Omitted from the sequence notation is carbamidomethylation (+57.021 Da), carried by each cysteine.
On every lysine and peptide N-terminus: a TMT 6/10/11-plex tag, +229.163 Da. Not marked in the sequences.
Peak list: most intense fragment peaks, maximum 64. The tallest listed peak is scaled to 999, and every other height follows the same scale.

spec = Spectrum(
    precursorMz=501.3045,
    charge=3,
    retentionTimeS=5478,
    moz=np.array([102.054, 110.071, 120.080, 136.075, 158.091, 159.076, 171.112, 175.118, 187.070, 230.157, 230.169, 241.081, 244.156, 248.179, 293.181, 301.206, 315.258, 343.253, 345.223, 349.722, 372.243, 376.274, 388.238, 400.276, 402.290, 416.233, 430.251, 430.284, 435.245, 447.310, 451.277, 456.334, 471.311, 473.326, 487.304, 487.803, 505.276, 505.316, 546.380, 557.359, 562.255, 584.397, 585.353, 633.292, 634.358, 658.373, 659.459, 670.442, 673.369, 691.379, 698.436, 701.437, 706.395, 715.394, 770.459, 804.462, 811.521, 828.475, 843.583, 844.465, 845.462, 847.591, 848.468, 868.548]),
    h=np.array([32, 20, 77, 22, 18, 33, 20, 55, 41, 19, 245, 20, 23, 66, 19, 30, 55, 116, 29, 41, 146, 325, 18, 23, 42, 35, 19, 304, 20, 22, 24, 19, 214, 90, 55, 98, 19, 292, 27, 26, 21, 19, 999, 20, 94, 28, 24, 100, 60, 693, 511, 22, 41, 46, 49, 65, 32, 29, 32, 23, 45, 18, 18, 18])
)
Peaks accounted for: y1 +K 376.274, y2 +E 505.316, y3 +E 634.358, y4 +G 691.379, y5 +L 804.462, b1 +A 301.206, b2 +A 372.243, b3 +V 471.311, b4 +N 585.353, b5 +L 698.436, b6 +L 811.521, b7 +G 868.548, y2-H2O 487.304, y2-H2O++ 244.156, y4-H2O 673.369, a4 557.359, a5 670.442, int(GE-CO) 159.076, int(AV) 171.112, int(GE) 187.070, imm. E 102.054, intact tag 230.169
Peptide matches:
  AAVNLLGEEK [confident]
Mods: only the fixed ones; Elemental formula: C61[13C]8H118N14[15N]2O20; Theoretical neutral mass: 1500.8917 Da; Error: -0.0 ppm; Intensity explained: 70%; Cleavages seen: 9 of 9; Source protein: Receptor expression-enhancing protein (REEP5, A0ABI7Z4J3); Protein positions: 209-218

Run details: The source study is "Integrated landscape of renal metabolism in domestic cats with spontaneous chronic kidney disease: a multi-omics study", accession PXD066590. Sample species: Felis catus. Sample details: material: kidney cortex. Protease: trypsin. Acquired on Orbitrap Fusion Lumos.